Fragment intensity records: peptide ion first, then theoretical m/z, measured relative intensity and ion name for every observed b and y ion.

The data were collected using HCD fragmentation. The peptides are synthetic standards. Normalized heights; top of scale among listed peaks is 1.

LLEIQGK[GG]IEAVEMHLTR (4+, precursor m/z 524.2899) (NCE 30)
175.119,0.09 (y1)
227.175,0.73 (b2)
263.658,0.14 (y4 2+)
276.167,0.16 (y2)
329.179,0.23 (y5 2+)
356.218,0.42 (b3)
389.251,0.31 (y3)
393.700,0.17 (y6 2+)
400.213,0.03 (y10 3+)
443.234,0.32 (y7 2+)
469.302,0.07 (b4)
478.753,0.54 (y8 2+)
480.926,0.10 (y11 3+)
499.933,0.11 (y12 3+)
526.310,0.46 (y4)
542.619,0.26 (y13 3+)
543.274,0.62 (y9 2+)
569.303,0.05 (b14 3+)
580.314,0.51 (y14 3+)
597.361,0.07 (b5)
599.816,0.67 (y10 2+)
623.328,0.39 (y15 3+)
654.382,0.04 (b6)
657.350,0.41 (y5)
661.023,0.43 (y16 3+)
720.885,0.22 (y11 2+)
749.396,1.00 (y12 2+)
786.393,0.71 (y6)
813.425,0.35 (y13 2+)
869.967,0.21 (y14 2+)
885.461,0.26 (y7)
896.520,0.08 (b7)
934.488,0.06 (y15 2+)
956.498,0.29 (y8)
1085.541,0.25 (y9)
1198.625,0.13 (y10)

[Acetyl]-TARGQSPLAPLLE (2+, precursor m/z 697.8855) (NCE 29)
148.060,0.03 (y1)
261.145,0.22 (y2)
370.688,0.04 (b7 2+)
371.204,0.02 (b3)
374.229,0.01 (y3)
427.230,0.07 (b8 2+)
462.749,0.17 (b9 2+)
471.281,0.56 (y4)
511.275,0.28 (b10 2+)
542.318,0.06 (y5)
556.284,0.04 (b5)
567.817,0.06 (b11 2+)
624.359,0.02 (b12 2+)
643.316,0.07 (b6)
752.455,0.02 (y7)
853.453,0.16 (b8)
924.490,1.00 (b9)
1134.627,0.19 (b11)

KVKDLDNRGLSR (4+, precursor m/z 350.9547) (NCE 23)
228.171,0.04 (b2)
236.150,0.04 (b4 2+)
262.151,0.04 (y2)
310.842,0.02 (y8 3+)
350.205,0.07 (b6 2+)
351.704,1.00 (y6 2+)
391.883,0.14 (y10 3+)
409.217,0.53 (y7 2+)
424.905,0.56 (y11 3+)
432.257,0.02 (y4)
465.759,0.23 (y8 2+)
523.273,0.33 (y9 2+)
587.320,0.09 (y10 2+)

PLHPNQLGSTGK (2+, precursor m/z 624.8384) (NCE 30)
147.113,0.05 (y1)
204.134,0.09 (y2)
211.144,0.04 (b2)
305.182,0.04 (y3)
348.203,0.42 (b3)
392.214,0.03 (y4)
449.235,0.08 (y5)
451.241,0.08 (y9 2+)
519.770,0.66 (y10 2+)
562.320,0.04 (y6)
576.312,0.04 (y11 2+)
687.357,0.01 (b6)
690.378,0.01 (y7)
800.441,0.01 (b7)
804.421,0.06 (y8)
857.463,0.04 (b8)
901.474,1.00 (y9)
944.495,0.03 (b9)
1038.533,0.08 (y10)
1102.564,0.03 (b11)

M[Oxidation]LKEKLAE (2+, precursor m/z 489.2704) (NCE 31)
148.060,0.75 (y1)
219.098,1.00 (y2)
261.127,0.18 (b2)
359.211,0.20 (y6 2+)
380.225,0.20 (b6 2+)
389.222,0.09 (b3)
415.753,0.54 (y7 2+)
460.277,0.14 (y4)
518.264,0.18 (b4)
589.319,0.46 (y5)
646.359,0.21 (b5)
717.414,0.84 (y6)
759.443,0.25 (b6)
830.480,0.23 (b7)

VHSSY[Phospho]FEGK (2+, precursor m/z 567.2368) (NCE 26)
147.113,0.03 (y1)
204.134,0.15 (y2)
237.135,0.65 (b2)
324.167,0.06 (b3)
333.177,0.02 (y3)
480.245,0.02 (y4)
517.703,0.72 (y8 2+)
654.228,0.02 (b5)
723.275,0.02 (y5)
801.297,0.02 (b6)
810.307,0.11 (y6)
897.339,1.00 (y7)
930.339,0.10 (b7)
987.361,0.04 (b8)

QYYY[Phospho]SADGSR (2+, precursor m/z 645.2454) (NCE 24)
175.119,0.04 (y1)
292.129,0.10 (b2)
319.172,0.20 (y3)
434.199,0.14 (y4)
455.193,0.03 (b3)
499.684,1.00 (y8 2+)
505.237,0.13 (y5)
581.216,0.05 (y9 2+)
592.269,0.37 (y6)
835.298,0.44 (y7)
998.362,0.35 (y8)
1161.425,0.01 (y9)

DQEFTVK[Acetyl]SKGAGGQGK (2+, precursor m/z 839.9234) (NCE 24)
204.134,0.37 (y2)
244.093,0.55 (b2)
373.135,0.73 (b3)
446.236,0.20 (y5)
520.204,0.17 (b4)
574.294,0.89 (y7)
580.325,0.35 (y12 2+)
621.251,0.18 (b5)
653.859,0.52 (y13 2+)
718.381,0.51 (y14 2+)
720.320,0.10 (b6)
782.410,0.81 (y15 2+)
789.421,0.86 (y9)
890.425,0.12 (b7)
959.527,1.00 (y10)
1058.595,0.59 (y11)
1159.643,0.63 (y12)
1306.711,0.36 (y13)
1435.754,0.13 (y14)

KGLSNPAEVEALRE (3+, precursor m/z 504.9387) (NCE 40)
148.060,0.18 (y1)
299.171,0.03 (b6 2+)
299.208,0.03 (b3)
304.162,0.10 (y2)
334.690,0.03 (b7 2+)
386.240,0.03 (b4)
417.246,0.14 (y3)
488.283,0.54 (y4)
500.283,1.00 (b5)
564.288,0.02 (y10 2+)
597.336,0.02 (b6)
617.325,0.51 (y5)
668.373,0.13 (b7)
716.394,0.35 (y6)
797.415,0.20 (b8)
845.436,0.35 (y7)
896.484,0.02 (b9)
916.473,0.03 (y8)

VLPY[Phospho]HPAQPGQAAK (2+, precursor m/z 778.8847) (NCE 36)
147.113,0.26 (y1)
213.160,0.08 (b2)
218.150,0.15 (y2)
289.187,0.16 (y3)
502.767,0.16 (y10 2+)
571.320,1.00 (y6)
672.808,0.62 (y12 2+)
690.301,0.09 (b5)
699.378,0.05 (y7)
770.416,0.08 (y8)
867.468,0.98 (y9)
1004.527,0.15 (y10)
1247.557,0.05 (y11)
1344.610,0.09 (y12)